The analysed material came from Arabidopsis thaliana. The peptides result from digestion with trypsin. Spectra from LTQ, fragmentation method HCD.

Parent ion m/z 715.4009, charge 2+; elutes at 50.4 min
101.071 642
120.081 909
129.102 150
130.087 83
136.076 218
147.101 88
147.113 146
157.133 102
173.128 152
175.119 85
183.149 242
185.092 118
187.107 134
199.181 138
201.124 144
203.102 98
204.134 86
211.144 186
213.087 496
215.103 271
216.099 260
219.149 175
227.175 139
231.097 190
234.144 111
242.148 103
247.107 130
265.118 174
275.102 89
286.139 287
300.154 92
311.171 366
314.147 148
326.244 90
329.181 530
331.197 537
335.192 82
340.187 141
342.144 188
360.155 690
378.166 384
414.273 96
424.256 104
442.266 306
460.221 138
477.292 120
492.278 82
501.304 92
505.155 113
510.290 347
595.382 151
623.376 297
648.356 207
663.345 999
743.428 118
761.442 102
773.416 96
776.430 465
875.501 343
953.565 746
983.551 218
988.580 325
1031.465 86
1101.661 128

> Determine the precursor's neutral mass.
The value is 1428.787 Da, the product of (m/z − 1.00728) and 2.

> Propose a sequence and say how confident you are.
ETFVPIELGIPSK, probability 99%

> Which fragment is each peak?
120.081 [immonium F] | 129.102 [y1-H2O] | 130.087 [y1-NH3] | 147.113 [y1] | 203.102 [a2] | 213.087 [b2-H2O] | 231.097 [b2] | 234.144 [y2] | 300.154 [internal-ELG] | 331.197 [y3] | 340.187 [internal-PIE] | 360.155 [b3-H2O] | 378.166 [b3] | 501.304 [y5] | 510.290 [internal-PIELG] | 623.376 [internal-PIELGI] | 743.428 [y7] | 953.565 [y9]
Probably mixed in: LSQILVLPSFQGK, 2+, precursor 715.43. Ions: 201.124 [b2] | 204.134 [y2] | 329.181 [b3] | 442.266 [b4] | 663.345 [y6] | 776.430 [y7] | 875.501 [y8] | 988.580 [y9] | 1101.661 [y10]